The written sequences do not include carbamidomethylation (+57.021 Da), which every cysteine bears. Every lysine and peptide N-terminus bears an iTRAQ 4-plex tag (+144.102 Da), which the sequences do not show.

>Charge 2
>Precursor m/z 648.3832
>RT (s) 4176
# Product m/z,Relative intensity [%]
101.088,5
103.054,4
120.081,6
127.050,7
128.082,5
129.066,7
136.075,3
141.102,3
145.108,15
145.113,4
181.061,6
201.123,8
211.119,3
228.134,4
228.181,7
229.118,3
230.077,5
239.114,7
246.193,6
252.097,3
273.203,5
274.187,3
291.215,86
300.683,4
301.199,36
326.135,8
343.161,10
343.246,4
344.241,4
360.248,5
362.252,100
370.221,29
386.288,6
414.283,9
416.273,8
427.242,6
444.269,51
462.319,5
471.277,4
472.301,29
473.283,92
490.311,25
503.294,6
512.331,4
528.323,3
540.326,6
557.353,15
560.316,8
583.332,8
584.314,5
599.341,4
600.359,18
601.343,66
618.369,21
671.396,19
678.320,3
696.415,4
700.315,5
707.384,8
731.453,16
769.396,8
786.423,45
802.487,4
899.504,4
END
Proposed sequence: VVFVFGPDK
Estimated confidence: very high
PTMs: only the fixed ones
Chemical formula: C58[13C]6H98N12[15N]2O14
Calculated monoisotopic mass: 1294.7529 Da
Matched intensity: 22%
Protein's organism: Homo sapiens
Neutral mass: 1294.752 Da
Order not shown by the fragments: V1-V2, P7-D8
Ions assigned:
  291.215 y1
  503.294 y3
  560.316 y4
  707.384 y5
  343.246 b2
  490.311 b3
  273.203 y1-H2O
  274.187 y1-NH3
  472.301 b3-H2O
  462.319 a3
  120.081 immonium F
  145.108 intact tag

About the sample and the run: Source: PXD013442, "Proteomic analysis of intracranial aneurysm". The material is from Homo sapiens. The sample: material: brain vessel tissue; groups in itraq mix: control and three intracranial aneurysm subgroups (pooled). Cleavage enzyme: trypsin. Mass spectrometer: LTQ Orbitrap. Fragmentation method: HCD.